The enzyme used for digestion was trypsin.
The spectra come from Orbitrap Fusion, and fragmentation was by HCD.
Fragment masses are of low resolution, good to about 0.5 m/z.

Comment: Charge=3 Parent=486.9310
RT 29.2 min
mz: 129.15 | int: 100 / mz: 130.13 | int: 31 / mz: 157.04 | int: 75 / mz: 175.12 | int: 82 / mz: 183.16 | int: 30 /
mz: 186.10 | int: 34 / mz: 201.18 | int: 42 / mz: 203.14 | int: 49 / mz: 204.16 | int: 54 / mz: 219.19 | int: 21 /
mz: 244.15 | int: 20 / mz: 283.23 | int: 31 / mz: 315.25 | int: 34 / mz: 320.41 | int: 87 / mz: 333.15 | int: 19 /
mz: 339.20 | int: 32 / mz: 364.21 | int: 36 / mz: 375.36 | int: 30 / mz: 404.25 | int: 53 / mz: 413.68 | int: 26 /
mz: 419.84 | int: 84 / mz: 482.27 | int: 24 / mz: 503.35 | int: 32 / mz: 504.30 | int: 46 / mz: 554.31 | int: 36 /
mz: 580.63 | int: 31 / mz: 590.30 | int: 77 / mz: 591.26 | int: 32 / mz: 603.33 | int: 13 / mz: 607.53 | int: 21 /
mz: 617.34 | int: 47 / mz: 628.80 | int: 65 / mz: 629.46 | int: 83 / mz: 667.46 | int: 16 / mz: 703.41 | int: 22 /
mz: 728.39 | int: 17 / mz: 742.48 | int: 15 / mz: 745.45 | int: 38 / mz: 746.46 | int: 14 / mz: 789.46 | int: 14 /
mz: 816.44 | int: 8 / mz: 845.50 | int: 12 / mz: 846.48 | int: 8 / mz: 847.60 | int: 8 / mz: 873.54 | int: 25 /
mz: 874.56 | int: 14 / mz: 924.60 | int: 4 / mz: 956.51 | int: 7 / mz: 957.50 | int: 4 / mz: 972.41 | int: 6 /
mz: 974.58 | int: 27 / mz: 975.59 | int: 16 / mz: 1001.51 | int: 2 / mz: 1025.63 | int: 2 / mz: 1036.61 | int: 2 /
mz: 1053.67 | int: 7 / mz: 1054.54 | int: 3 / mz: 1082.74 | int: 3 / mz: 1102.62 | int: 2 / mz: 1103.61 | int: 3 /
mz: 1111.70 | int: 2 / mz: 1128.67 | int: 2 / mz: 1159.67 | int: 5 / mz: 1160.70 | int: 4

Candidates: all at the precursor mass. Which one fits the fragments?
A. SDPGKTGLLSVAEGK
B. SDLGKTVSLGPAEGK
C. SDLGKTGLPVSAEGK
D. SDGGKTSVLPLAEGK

Option A, SDPGKTGLLSVAEGK. The counts of b and y ions that match are 15 for A, 5 for B, 6 for C and 8 for D.

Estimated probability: 99%
Marked peaks:
* 129.15 = y1-H2O
* 419.84 = y13+++
* 175.12 = a2
* 590.30 = y6
* 628.80 = y13++ or b13++
* 204.16 = y2
* 404.25 = y4
* 203.14 = b2
* 186.10 = y2-H2O
* 591.26 = y6 M+1
* 503.35 = y5
* 339.20 = b4-H2O
* 580.63 = y12++
* 974.58 = y10
* 873.54 = y9
* 703.41 = y7
* 333.15 = y3
* 728.39 = a8
* 975.59 = y10 M+1
* 874.56 = y9 M+1
* 816.44 = y8
* 956.51 = b10
* 1159.67 = y12
* 1160.70 = y12 M+1
* 1102.62 = y11